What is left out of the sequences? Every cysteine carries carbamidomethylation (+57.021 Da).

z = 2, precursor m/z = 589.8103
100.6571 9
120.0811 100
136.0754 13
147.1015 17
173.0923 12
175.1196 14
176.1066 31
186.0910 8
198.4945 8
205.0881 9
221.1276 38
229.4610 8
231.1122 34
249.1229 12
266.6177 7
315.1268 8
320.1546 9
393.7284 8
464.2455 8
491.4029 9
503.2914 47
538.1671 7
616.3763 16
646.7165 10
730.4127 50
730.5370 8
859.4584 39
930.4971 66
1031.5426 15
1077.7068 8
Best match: FTAENISQLR
Confidence: confident
Modifications: none | Monoisotopic mass: 1177.6091 Da | Precursor error: -2.6 ppm | Bond coverage: 7 of 9 | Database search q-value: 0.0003 | Protein: Quinolinate synthase (nadA, A0AAP7N5B1) | Position in protein: 235-244 | Species: Bacillus amyloliquefaciens | Measured neutral mass: 1177.606 Da | Order not fixed by the main ion series: S7-L9
Peak labels: y1 175.1196; y4 503.2914; y5 616.3763; y6 730.4127; y7 859.4584; y8 930.4971; y9 1031.5426; b2 249.1229; b3 320.1546; b2-H2O 231.1122; a2 221.1276; internal-TA 173.0923; internal-AEN 315.1268; imm. F 120.0811

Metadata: The specimen is from Bacillus amyloliquefaciens. Shotgun proteomic profiling of the secreted proteins of the biocontrol strain Bacillus amyloliquefaciens Ba168 to identify antimicrobial proteins active against apple blue mold (Penicillium expansum). A single culture supernatant protein sample was analysed; no comparative groups. The sample: strain: Ba168 (CGMCC 6462); material: culture supernatant proteins; medium: inorganic nitrogen medium (glucose, ammonium sulfate); time: 72 h; extract: ammonium sulfate precipitate, tryptic digest. Digestion of the proteins employed trypsin. The spectra were recorded on Q Exactive.